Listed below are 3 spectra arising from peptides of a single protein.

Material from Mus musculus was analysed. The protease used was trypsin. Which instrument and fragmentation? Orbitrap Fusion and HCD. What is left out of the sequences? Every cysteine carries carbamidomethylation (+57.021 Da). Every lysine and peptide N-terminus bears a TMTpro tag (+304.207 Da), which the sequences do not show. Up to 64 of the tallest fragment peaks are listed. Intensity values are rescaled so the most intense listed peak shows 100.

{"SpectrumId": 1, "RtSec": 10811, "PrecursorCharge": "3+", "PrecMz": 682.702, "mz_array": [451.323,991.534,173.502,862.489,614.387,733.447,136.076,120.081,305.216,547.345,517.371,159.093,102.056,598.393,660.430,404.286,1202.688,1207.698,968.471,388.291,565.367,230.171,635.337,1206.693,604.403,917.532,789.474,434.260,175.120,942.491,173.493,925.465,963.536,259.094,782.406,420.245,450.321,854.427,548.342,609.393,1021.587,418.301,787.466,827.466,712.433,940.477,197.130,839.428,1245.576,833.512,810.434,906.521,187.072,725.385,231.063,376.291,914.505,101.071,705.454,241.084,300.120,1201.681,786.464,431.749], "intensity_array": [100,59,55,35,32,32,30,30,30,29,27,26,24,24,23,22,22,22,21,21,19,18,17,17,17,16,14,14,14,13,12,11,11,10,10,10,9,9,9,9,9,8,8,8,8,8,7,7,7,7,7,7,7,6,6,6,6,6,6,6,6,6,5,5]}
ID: VLSEEEIDDNFK
Probability correct: 0.99
Assignments: 451.32 -> y1+, 991.53 -> b6+, 862.49 -> b5+, 733.45 -> b4+, 120.08 -> imm F, 305.22 -> intact tag, 517.37 -> b2+, 102.06 -> imm E, 598.39 -> y2+, 404.29 -> b1+, 604.40 -> b3+, 942.49 -> y5+, 925.47 -> y5-NH3+, 963.54 -> a6+, 827.47 -> y4+, 712.43 -> y3+, 810.43 -> y4-NH3+, 376.29 -> a1+, 705.45 -> a4+

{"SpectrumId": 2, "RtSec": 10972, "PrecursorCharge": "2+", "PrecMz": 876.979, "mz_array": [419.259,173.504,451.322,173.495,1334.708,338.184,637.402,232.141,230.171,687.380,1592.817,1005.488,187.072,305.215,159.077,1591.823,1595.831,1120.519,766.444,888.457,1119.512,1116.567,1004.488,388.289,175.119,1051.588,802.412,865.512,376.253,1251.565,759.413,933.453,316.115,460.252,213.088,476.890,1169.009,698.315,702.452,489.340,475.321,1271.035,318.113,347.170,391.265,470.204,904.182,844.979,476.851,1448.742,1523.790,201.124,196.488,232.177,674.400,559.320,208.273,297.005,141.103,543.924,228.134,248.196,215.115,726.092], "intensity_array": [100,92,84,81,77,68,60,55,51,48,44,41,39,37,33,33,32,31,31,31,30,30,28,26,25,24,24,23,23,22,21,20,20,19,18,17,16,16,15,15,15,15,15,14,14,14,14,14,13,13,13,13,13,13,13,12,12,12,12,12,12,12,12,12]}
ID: NPWGEVEWK
Probability correct: 0.99
Assignments: 419.26 -> b1+, 451.32 -> y1+, 1334.71 -> y8+, 637.40 -> y2+, 305.22 -> intact tag, 766.44 -> y3+, 888.46 -> b5+, 1116.57 -> b7+, 1051.59 -> y6+, 865.51 -> y4+, 759.41 -> b4+, 698.32 -> internal PWGEVE, 391.27 -> a1+, 470.20 -> internal PWGE, 674.40 -> a3+

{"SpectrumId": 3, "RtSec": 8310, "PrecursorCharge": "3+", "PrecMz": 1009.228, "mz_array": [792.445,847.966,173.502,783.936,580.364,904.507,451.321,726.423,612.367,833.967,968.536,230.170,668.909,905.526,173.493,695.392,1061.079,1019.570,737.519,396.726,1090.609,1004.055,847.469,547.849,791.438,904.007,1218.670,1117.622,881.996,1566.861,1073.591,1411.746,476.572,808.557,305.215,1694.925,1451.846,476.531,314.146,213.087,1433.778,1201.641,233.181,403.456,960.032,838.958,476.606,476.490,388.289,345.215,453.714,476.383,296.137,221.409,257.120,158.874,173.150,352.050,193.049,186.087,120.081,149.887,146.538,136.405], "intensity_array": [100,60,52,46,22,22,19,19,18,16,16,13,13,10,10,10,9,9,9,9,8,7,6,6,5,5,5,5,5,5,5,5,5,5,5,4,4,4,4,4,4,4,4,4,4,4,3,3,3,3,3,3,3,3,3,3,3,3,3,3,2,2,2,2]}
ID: KAGTQELDDQIQANLPDEK
Probability correct: 0.99
Assignments: 792.45 -> y4+, 847.97 -> b10++, 783.94 -> b9++, 580.36 -> y2+, 904.51 -> b11++, 451.32 -> y1+, 726.42 -> b8++, 612.37 -> b6++, 968.54 -> b12++, 668.91 -> b7++, 905.53 -> y5+, 695.39 -> y3+, 1061.08 -> b14++, 1019.57 -> y6+, 737.52 -> b1+, 396.73 -> y4++, 1090.61 -> y7+, 1004.06 -> b13++, 547.85 -> b5++, 1218.67 -> y8+, 1117.62 -> b15++, 1566.86 -> b9+, 1073.59 -> y7-NH3+, 808.56 -> b2+, 305.22 -> intact tag, 1694.93 -> b10+, 1451.85 -> b8+, 314.15 -> internal QAN, 213.09 -> internal PD, 1201.64 -> y8-NH3+, 960.03 -> b12-NH3++, 838.96 -> b10-H2O++, 186.09 -> internal AN

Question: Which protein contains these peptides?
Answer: Calpain-1 catalytic subunit (Capn1, O35350).

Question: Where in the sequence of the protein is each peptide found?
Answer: NPWGEVEWK (296-304), KAGTQELDDQIQANLPDEK (517-535), VLSEEEIDDNFK (536-547).

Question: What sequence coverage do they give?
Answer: The sequence coverage is 40 of 713 residues, equal to 6%.